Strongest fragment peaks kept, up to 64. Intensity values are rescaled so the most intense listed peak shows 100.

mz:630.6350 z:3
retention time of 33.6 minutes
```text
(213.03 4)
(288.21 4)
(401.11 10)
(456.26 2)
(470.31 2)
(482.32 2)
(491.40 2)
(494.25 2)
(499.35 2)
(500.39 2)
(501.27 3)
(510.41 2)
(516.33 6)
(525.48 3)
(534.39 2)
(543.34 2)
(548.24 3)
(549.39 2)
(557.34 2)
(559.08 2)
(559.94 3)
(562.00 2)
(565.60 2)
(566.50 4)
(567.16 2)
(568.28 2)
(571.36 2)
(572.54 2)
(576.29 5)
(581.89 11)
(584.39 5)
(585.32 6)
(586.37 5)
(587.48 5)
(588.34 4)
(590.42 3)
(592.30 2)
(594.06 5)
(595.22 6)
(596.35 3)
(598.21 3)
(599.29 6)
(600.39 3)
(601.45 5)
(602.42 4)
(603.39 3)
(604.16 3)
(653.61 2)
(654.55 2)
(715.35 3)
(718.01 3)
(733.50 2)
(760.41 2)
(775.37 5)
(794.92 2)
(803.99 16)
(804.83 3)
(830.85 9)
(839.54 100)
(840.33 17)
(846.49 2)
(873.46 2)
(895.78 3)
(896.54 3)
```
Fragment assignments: y5+ = 576.29 | y8+ = 846.49 | y15++ = 803.99 | y16++ = 839.54 | b5+ = 456.26 | b6+ = 585.32 | y16-NH3++ or y16-H2O++ = 830.85
Proposed peptide: VLAGDEMKAENGVEENGK
Confidence: confident, 99%
Could also be: none
Mods: none
Matched intensity: 41%
Backbone bonds with an ion: 6 of 17
Precursor neutral mass: 1888.883 Da
Order taken from the database: V1-L2, G4-D5, M7-E10, N11-V13, E14-K18

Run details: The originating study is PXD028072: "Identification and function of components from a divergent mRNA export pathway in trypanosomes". The sample originates from Trypanosoma cruzi Dm28c. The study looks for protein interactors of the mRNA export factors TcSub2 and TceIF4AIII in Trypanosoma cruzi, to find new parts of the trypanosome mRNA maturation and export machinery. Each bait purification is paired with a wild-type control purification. Enzyme: trypsin. The spectra were recorded on LTQ Orbitrap XL ETD. Fragment tolerance: 0.5 m/z.